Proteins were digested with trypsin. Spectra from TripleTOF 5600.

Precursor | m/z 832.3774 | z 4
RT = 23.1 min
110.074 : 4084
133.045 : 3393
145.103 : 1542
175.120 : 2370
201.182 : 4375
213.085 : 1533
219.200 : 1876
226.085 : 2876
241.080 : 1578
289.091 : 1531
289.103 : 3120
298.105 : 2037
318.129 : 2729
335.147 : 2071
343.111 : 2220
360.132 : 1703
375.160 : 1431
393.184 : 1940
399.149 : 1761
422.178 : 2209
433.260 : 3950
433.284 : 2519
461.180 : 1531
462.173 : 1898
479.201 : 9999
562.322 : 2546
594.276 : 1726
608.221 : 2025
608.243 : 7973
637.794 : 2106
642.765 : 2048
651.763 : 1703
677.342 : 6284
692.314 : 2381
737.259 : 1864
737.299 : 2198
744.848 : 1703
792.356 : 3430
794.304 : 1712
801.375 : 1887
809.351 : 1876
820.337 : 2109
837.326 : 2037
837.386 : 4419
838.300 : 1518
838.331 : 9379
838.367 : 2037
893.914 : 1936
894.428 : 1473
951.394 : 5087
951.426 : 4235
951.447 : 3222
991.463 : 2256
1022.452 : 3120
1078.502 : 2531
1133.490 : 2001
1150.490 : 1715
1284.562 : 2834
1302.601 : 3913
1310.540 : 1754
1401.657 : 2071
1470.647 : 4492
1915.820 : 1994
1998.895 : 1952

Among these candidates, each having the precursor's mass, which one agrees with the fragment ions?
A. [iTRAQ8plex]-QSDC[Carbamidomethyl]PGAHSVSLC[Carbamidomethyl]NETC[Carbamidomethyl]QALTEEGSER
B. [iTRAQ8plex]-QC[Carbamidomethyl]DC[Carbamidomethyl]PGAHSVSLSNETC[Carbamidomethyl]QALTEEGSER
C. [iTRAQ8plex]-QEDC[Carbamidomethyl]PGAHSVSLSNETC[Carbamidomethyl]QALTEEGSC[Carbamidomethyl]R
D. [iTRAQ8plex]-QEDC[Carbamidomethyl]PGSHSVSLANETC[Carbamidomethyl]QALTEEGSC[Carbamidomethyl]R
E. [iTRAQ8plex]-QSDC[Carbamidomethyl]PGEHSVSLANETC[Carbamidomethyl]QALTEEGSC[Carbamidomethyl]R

D fits best.

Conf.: confident, 99%
Peak identities:
y1: 175.120
y2: 335.147
y3: 422.178
y4: 479.201
y5: 608.243
y6: 737.299
y7: 838.331
y8: 951.426
y9: 1022.452
y11: 1310.540
b2: 562.322
b3: 677.342
b4: 837.386
b6: 991.463
b10: 1401.657
b11(2+): 744.848
b12(2+): 801.375
b14(2+): 893.914
y2-17: 318.129
y4-17: 462.173
y10-17: 1133.490
b4-17: 820.337
b9-18: 1284.562
b10-18(2+): 692.314
b11-18: 1470.647
b16-18: 1998.895
int. C[Carbamidomethyl]QA: 360.132
int. TC[Carbamidomethyl]QA: 461.180
imm H: 110.074